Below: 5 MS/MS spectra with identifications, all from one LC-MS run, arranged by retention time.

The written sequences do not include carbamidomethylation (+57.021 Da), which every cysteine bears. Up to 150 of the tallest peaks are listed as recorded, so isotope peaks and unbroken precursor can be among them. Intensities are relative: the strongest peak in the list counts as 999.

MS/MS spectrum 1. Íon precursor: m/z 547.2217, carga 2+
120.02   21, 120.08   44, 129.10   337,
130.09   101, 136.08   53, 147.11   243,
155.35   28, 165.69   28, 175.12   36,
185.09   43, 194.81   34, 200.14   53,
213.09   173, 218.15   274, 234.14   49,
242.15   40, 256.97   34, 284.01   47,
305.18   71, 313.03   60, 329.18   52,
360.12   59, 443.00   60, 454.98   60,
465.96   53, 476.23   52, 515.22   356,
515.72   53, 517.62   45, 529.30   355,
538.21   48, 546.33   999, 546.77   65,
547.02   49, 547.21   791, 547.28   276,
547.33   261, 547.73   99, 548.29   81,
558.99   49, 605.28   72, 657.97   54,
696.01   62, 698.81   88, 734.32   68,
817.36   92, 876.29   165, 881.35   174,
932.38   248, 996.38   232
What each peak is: 147.11 = y1; 218.15 = y2; 476.23 = y4; 605.28 = y5; 734.32 = y6; 881.35 = y7; 996.38 = y8; 213.09 = b2; 360.12 = b3; 876.29 = b7; 129.10 = y1-H2O; 130.09 = y1-NH3; 200.14 = y2-H2O; 329.18 = y3-H2O; 817.36 = y7-CH4SO; 932.38 = y8-CH4SO; 185.09 = a2; 515.22 = precursor-CH4SO^2; 538.21 = precursor-H2O^2; 515.72 = precursor-CH4SO^2 M+1
Possible sequences: {"PDM[+15.9949]EEEEAK": "99%"}
Calculated monoisotopic mass: 1092.4281 Da | Bonds covered: 7 of 8 | Residues the ladder does not order: none

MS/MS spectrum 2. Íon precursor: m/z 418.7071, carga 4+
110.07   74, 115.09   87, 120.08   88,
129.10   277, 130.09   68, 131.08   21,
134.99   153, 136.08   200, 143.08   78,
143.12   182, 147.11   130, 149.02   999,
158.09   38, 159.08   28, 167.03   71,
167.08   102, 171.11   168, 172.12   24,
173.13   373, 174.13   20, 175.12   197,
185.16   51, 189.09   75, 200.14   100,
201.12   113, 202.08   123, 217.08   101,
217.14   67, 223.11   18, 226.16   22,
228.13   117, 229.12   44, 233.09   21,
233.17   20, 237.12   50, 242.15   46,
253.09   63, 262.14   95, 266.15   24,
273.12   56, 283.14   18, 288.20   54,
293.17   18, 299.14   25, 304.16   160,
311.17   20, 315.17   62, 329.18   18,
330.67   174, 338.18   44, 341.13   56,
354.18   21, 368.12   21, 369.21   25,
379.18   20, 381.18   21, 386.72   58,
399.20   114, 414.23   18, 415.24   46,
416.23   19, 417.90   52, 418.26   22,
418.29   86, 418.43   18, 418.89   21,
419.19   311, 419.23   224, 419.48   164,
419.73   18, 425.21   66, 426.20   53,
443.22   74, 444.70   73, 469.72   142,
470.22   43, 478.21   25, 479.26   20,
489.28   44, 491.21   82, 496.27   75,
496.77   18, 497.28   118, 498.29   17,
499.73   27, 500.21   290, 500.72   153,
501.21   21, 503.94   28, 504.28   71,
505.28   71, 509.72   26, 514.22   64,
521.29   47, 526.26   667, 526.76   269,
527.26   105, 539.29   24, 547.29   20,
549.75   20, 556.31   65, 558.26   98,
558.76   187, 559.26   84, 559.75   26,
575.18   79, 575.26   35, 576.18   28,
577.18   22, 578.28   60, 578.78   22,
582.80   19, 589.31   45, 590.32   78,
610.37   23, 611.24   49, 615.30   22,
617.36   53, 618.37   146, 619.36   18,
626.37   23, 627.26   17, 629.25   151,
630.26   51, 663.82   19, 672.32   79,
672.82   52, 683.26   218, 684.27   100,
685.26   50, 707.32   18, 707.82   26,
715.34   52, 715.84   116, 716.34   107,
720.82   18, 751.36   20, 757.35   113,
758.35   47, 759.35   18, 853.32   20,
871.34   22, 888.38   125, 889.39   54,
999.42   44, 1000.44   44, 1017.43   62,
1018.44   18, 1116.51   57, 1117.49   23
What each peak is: 147.11 = y1; 262.14 = y2; 399.20 = y3; 514.22 = y4; 629.25 = y5; 757.35 = y6; 379.18 = y6^2; 888.38 = y7; 444.70 = y7^2; 1017.43 = y8; 1116.51 = y9; 558.76 = y9^2; 615.30 = y10^2; 672.32 = y11^2; 715.84 = y12^2; 751.36 = y13^2; 171.11 = b2; 242.15 = b3; 329.18 = b4; 443.22 = b5; 556.31 = b6; 129.10 = y1-H2O; 130.09 = y1-NH3; 381.18 = y3-H2O; 611.24 = y5-H2O; 999.42 = y8-H2O; 500.21 = y8-H2O^2; 549.75 = y9-H2O^2; 707.32 = y12-NH3^2; 311.17 = b4-H2O; 425.21 = b5-H2O; 426.20 = b5-NH3; 539.29 = b6-NH3; 143.12 = a2; 273.12 = internal ASN; 315.17 = internal SNI; 368.12 = internal DDH; 110.07 = immonium H; 172.12 = b2 M+1; 500.72 = y8-H2O^2 M+1; 559.26 = y9^2 M+1; 630.26 = y5 M+1; 672.82 = y11^2 M+1; 707.82 = y12-NH3^2 M+1; 716.34 = y12^2 M+1; 758.35 = y6 M+1; 759.35 = y6 M+2; 889.39 = y7 M+1; 1018.44 = y8 M+1
Possible sequences: {"VAASNIVQ[+0.9840]MKDDHDK": "99%"}
Calculated monoisotopic mass: 1670.7934 Da | Bonds covered: 13 of 14 | Residues the ladder does not order: V1-A2

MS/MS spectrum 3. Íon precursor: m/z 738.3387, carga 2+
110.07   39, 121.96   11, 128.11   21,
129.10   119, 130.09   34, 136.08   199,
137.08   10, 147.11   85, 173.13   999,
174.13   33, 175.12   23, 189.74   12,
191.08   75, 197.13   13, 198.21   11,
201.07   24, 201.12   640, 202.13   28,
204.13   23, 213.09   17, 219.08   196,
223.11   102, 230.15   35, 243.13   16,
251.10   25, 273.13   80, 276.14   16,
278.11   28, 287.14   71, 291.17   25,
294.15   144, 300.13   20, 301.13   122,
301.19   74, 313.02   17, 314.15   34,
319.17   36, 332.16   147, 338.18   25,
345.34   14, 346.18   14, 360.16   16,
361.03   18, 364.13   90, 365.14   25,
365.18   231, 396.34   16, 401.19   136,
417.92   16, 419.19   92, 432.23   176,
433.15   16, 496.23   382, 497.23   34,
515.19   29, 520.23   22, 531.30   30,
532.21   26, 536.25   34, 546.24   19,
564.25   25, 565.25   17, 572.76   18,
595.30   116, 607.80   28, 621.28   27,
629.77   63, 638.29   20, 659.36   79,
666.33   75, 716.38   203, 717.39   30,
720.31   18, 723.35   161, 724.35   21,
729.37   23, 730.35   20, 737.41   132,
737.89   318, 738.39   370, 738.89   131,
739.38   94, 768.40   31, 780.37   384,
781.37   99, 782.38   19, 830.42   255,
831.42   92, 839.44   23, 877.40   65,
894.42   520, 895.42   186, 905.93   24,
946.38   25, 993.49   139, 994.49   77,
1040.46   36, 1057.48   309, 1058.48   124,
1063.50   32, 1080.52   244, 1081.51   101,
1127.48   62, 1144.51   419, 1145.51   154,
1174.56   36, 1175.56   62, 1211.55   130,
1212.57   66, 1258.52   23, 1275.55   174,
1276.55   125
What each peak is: 147.11 = y1; 294.15 = y2; 365.18 = y3; 496.23 = y4; 595.30 = y5; 666.33 = y6; 723.35 = y7; 780.37 = y8; 894.42 = y9; 1057.48 = y10; 1144.51 = y11; 572.76 = y11^2; 1275.55 = y12; 638.29 = y12^2; 201.12 = b2; 332.16 = b3; 419.19 = b4; 129.10 = y1-H2O; 130.09 = y1-NH3; 230.15 = y2-CH4SO; 276.14 = y2-H2O; 301.19 = y3-CH4SO; 432.23 = y4-CH4SO; 531.30 = y5-CH4SO; 659.36 = y7-CH4SO; 716.38 = y8-CH4SO; 830.42 = y9-CH4SO; 877.40 = y9-NH3; 993.49 = y10-CH4SO; 1040.46 = y10-NH3; 1080.52 = y11-CH4SO; 1127.48 = y11-NH3; 1211.55 = y12-CH4SO; 1258.52 = y12-NH3; 629.77 = y12-NH3^2; 314.15 = b3-H2O; 401.19 = b4-H2O; 564.25 = b5-H2O; 173.13 = a2; 191.08 = internal MS-CO; 201.07 = internal MS-H2O; 219.08 = internal MS; 223.11 = internal SY-CO; 251.10 = internal SY; 278.11 = internal YN; 300.13 = internal NGGA; 365.14 = internal SYN; 136.08 = immonium Y; 137.08 = immonium Y M+1; 174.13 = a2 M+1; 202.13 = b2 M+1; 497.23 = y4 M+1; 565.25 = b5-H2O M+1; 717.39 = y8-CH4SO M+1; 724.35 = y7 M+1; 781.37 = y8 M+1; 782.38 = y8 M+2; 831.42 = y9-CH4SO M+1; 895.42 = y9 M+1; 994.49 = y10-CH4SO M+1; 1058.48 = y10 M+1; 1081.51 = y11-CH4SO M+1; 1145.51 = y11 M+1; 1212.57 = y12-CH4SO M+1; 1276.55 = y12 M+1
Possible sequences: {"SIMSYNGGAVMAM[+15.9949]K": "99%"}
Calculated monoisotopic mass: 1474.6618 Da | Bonds covered: 12 of 13 | Residues the ladder does not order: S1-I2

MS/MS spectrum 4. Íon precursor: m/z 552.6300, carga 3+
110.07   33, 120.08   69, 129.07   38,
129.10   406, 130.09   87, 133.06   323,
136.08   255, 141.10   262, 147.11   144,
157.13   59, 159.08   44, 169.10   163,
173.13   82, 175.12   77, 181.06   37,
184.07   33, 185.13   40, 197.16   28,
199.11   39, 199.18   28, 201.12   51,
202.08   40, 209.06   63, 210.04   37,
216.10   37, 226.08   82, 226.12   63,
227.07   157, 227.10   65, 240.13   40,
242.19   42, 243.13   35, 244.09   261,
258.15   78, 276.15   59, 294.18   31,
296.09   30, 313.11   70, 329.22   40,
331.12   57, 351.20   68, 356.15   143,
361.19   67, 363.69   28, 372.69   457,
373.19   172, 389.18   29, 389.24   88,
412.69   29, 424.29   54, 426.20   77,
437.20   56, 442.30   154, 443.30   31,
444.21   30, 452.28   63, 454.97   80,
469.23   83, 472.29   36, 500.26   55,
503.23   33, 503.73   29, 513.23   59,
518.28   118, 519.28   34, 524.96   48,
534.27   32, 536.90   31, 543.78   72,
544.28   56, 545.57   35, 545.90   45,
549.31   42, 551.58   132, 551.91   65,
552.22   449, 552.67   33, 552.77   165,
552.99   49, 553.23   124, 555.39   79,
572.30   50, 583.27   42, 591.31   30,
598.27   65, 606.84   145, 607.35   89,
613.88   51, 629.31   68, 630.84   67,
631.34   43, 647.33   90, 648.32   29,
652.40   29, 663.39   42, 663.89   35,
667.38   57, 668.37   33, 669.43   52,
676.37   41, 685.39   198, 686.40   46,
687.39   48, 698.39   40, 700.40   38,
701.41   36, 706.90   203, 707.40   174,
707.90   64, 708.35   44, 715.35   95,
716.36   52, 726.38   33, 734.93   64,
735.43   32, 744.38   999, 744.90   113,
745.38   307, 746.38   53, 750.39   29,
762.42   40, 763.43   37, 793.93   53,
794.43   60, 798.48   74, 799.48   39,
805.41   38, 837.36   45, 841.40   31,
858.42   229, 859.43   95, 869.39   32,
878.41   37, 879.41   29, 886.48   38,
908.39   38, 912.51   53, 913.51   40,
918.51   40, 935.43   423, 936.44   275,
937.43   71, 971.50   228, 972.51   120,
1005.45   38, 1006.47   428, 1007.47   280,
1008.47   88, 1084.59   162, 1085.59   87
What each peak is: 147.11 = y1; 276.15 = y2; 389.24 = y3; 518.28 = y4; 647.33 = y5; 744.38 = y6; 372.69 = y6^2; 858.42 = y7; 971.50 = y8; 1084.59 = y9; 606.84 = y10^2; 663.39 = y11^2; 706.90 = y12^2; 244.09 = b2; 331.12 = b3; 444.21 = b4; 572.30 = b5; 685.39 = b6; 798.48 = b7; 912.51 = b8; 129.10 = y1-H2O; 130.09 = y1-NH3; 258.15 = y2-H2O; 629.31 = y5-H2O; 363.69 = y6-H2O^2; 841.40 = y7-NH3; 698.39 = y12-NH3^2; 762.42 = y13-NH3^2; 226.08 = b2-H2O; 227.07 = b2-NH3; 313.11 = b3-H2O; 426.20 = b4-H2O; 667.38 = b6-H2O; 668.37 = b6-NH3; 216.10 = a2; 173.13 = internal SL-CO; 199.11 = internal PE-CO; 201.12 = internal SL; 227.10 = internal PE; 242.19 = internal LK; 243.13 = internal EI; 356.15 = internal PEE; 442.30 = internal SLKI; 469.23 = internal PEEI; 373.19 = y6^2 M+1; 443.30 = internal SLKI M+1; 519.28 = y4 M+1; 607.35 = y10^2 M+1; 648.32 = y5 M+1; 663.89 = y11^2 M+1; 707.40 = y12^2 M+1; 707.90 = y12^2 M+2; 745.38 = y6 M+1; 746.38 = y6 M+2; 799.48 = b7 M+1; 859.43 = y7 M+1; 913.51 = b8 M+1; 972.51 = y8 M+1; 1085.59 = y9 M+1
Possible sequences: {"DQSLKILNPEEIEK": "90%"}
Calculated monoisotopic mass: 1654.8778 Da | Bonds covered: 12 of 13 | Residues the ladder does not order: D1-Q2

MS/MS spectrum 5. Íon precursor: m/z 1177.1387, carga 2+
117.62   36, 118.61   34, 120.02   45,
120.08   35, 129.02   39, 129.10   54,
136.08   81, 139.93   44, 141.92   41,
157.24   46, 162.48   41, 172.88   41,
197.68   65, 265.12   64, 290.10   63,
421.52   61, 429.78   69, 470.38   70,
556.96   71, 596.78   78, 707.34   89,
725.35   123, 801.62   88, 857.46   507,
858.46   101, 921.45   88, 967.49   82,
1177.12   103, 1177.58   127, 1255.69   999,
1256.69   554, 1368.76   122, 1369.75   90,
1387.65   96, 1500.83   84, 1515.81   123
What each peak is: 857.46 = y7; 1255.69 = y11; 1368.76 = y12; 1515.81 = y13; 725.35 = b6; 129.10 = y1-H2O; 707.34 = b6-H2O; 967.49 = b8-H2O; 265.12 = internal TY; 120.08 = immonium F; 136.08 = immonium Y; 858.46 = y7 M+1; 1256.69 = y11 M+1
Possible sequences: {"AITYFEIFLPTSLPPELHHK": "90%"}
Calculated monoisotopic mass: 2352.2518 Da | Bonds covered: 5 of 19 | Residues the ladder does not order: A1-E6, P10-L13, P14-K20

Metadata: The sample under study is from Homo sapiens. Proteins were proteolysed with trypsin. Peptides were fragmented with HCD.